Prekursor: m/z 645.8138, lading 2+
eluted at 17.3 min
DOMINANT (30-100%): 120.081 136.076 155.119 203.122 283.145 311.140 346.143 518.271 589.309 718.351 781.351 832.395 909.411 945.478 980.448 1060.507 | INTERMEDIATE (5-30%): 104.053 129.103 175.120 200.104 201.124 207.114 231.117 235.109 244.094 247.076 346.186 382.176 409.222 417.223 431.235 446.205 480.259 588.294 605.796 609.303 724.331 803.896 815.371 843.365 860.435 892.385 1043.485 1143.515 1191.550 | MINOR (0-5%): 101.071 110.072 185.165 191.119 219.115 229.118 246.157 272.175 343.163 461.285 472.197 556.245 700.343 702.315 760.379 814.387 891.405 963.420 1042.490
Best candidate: VMDINEATAGNR (firm)
Formula: C51H87N17O20S
Monoisotopic mass: 1289.6034 Da
Mass error: +7.5 ppm
Explained intensity: 50%
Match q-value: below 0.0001
From protein: Ech hydrogenase, subunit EchE, putative (DVU_0430, Q72EY8)
Organism: Nitratidesulfovibrio vulgaris
Precursor neutral mass: 1289.613 Da
Fragment matches: 104.053 imm(M), 175.120 y1, 201.124 internal DI-CO, 203.122 a2, 229.118 internal DI, 231.117 b2, 244.094 internal NE, 247.076 internal MD, 343.163 internal DIN, 346.143 b3, 346.186 y3, 417.223 y4, 518.271 y5, 556.245 b5-NH3, 589.309 y6, 700.343 y7-H2O, 702.315 b6, 718.351 y7, 814.387 y8-H2O, 815.371 y8-NH3, 832.395 y8, 945.478 y9, 1042.490 y10-H2O, 1043.485 y10-NH3, 1060.507 y10, 1191.550 y11
Apparently also in the isolation window: FYAQGDEAYAR [z=2] - 246.157 y2, 311.140 b2, 382.176 b3, 409.222 y3, 480.259 y4, 609.303 y5, 724.331 y6, 781.351 y7, 909.411 y8, 980.448 y9, 1143.515 y10

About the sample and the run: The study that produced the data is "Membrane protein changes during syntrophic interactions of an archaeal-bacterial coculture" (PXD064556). Organisms in this study: Nitratidesulfovibrio vulgaris str. Hildenborough and Methanococcus maripaludis S2. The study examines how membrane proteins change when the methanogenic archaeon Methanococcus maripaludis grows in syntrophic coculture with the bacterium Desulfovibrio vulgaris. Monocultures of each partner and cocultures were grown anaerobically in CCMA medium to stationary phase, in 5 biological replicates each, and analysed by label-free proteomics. Conditions of this sample: material: whole cells; medium: CCMA medium, anaerobic, 37 °C; time: stationary phase. The proteins were cleaved with trypsin. Fragmentation: HCD; instrument: Orbitrap Exploris 480.